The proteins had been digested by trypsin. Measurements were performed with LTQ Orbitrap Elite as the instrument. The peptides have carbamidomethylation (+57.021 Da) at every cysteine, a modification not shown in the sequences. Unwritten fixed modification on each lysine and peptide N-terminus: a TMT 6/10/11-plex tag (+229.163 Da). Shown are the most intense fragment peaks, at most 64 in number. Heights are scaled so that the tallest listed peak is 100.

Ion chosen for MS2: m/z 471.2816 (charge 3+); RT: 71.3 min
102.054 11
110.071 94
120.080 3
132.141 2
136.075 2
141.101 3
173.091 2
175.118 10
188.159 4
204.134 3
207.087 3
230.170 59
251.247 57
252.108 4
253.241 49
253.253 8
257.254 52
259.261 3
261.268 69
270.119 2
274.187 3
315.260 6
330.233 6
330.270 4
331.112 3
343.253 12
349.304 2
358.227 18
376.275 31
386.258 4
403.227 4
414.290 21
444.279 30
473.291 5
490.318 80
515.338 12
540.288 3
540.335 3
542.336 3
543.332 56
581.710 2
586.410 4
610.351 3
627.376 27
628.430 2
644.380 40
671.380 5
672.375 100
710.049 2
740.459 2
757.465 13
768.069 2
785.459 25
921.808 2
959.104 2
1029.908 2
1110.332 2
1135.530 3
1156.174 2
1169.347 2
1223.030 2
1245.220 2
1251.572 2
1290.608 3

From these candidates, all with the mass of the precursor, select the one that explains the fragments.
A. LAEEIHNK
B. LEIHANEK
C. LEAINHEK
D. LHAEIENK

Choice A (LAEEIHNK).

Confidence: very high
Assignments:
imm E	102.054
imm H	110.071
intact tag	230.170
internal HN	252.108
a1	315.260
b1	343.253
y1	376.275
b2	414.290
y2-NH3	473.291
y2	490.318
a3	515.338
b3	543.332
y3-NH3	610.351
y3	627.376
a4	644.380
b4	672.375
y4	740.459
a5	757.465
b5	785.459